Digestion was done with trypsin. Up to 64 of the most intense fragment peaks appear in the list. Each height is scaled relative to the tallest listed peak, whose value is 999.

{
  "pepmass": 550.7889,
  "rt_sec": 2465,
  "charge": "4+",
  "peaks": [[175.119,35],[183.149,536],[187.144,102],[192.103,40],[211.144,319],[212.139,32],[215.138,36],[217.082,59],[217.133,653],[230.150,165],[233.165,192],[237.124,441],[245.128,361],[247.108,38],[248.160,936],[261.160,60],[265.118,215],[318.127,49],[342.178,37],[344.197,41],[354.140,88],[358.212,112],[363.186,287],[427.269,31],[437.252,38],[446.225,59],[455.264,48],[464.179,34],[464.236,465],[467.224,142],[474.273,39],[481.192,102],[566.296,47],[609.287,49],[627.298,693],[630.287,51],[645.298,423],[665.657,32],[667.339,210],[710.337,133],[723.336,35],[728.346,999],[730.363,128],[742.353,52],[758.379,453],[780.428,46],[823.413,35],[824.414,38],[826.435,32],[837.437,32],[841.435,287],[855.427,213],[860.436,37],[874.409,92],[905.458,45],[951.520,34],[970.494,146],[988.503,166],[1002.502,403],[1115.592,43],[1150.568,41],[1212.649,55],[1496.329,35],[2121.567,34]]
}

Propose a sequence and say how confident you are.
  KYSEHIPFPIFLTYTDTK | very high, 99%

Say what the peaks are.
183.15 internal IP-28 | 187.14 internal LT-28 | 211.14 internal IP | 215.14 internal LT | 217.08 internal SE | 217.13 internal PF-28 | 230.15 y2-18 | 233.17 internal IF-28 | 237.12 internal TY-28 | 245.13 internal PF | 247.11 internal TY-18 | 248.16 y2 | 261.16 internal IF | 265.12 internal TY | 318.13 internal TDT | 342.18 internal PFP | 354.14 internal SEH | 358.21 internal IPF | 363.19 y3 | 446.23 y4-18 | 455.26 internal IPFP | 464.24 y4 | 467.22 internal SEHI | 481.19 internal TYTD | 609.29 y5-18 | 627.30 y5 | 645.30 b5 | 710.34 y6-18 | 728.35 y6 | 758.38 b6 | 823.41 y7-18 | 824.41 y7-17 | 837.44 b7-18 | 841.44 y7 | 855.43 b7 | 860.44 b14-17^2 | 970.49 y8-18 | 988.50 y8 | 1002.50 b8 | 1212.65 b10

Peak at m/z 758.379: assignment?
m/z 758.379 = b6; the first 6 residues (KYSEHI), charge 1+.

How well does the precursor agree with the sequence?
The m/z calculates to 550.7886, so the error is +0.6 ppm.

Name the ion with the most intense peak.
The ion at m/z 728.346 is y6, corresponding to the last 6 residues (TYTDTK), charge 1+.

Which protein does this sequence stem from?
Chaperone protein HtpG (htpG, P56116, Helicobacter pylori), residues 196 to 213.